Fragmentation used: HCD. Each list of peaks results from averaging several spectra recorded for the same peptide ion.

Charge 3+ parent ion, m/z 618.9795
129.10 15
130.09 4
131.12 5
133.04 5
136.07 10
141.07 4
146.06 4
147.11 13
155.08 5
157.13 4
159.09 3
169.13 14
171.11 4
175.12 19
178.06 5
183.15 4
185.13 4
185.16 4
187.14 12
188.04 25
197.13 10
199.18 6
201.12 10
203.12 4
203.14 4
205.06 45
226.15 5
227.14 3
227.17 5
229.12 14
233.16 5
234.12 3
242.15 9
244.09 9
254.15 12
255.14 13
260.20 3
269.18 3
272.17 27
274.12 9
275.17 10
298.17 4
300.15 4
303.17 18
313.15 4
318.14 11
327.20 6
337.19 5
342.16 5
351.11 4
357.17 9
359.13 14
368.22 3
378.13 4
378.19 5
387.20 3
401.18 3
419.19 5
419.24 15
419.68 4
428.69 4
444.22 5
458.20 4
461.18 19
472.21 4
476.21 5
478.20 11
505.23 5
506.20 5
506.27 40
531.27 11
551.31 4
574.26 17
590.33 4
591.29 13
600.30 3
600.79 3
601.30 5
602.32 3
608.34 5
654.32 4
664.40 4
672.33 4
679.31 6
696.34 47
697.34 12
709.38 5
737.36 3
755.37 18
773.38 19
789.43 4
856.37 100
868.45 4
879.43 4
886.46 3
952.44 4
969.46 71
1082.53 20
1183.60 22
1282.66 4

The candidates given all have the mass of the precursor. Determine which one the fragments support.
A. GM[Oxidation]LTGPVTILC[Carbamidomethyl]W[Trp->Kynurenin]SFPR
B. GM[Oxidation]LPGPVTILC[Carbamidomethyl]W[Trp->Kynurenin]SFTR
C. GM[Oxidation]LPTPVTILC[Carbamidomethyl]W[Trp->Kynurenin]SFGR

Answer: A

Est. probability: 99%
Peak labels:
133.04  Imm-C(cam)
141.07  b2-CH4SO+
155.08  int. GP
159.09  Imm-W
169.13  int. PV-CO
175.12  y1+
197.13  int. PV
199.18  int. IL-CO
201.12  int. VT
205.06  b2+
227.17  int. IL
254.15  b3-CH4SO+
255.14  y2-NH3+
272.17  y2+
274.12  int. LC[Carbamidomethyl]
298.17  int. PVT
318.14  b3+
351.11  int. C[Carbamidomethyl]W[Trp->Kynurenin]
401.18  b4-H2O+
419.19  b4+
419.24  y3+
419.68  y6-H2O++
428.69  y6++
458.20  b5-H2O+
476.21  b5+
506.27  y4+
608.34  b7-CH4SO+
654.32  b7-H2O+
672.33  b7+
679.31  y5-NH3+
696.34  y5+
697.34  y5+ 13C
709.38  b8-CH4SO+
755.37  b8-H2O+
773.38  b8+
856.37  y6+
868.45  b9-H2O+
886.46  b9+
952.44  y7-NH3+
969.46  y7+
1082.53  y8+
1183.60  y9+
1282.66  y10+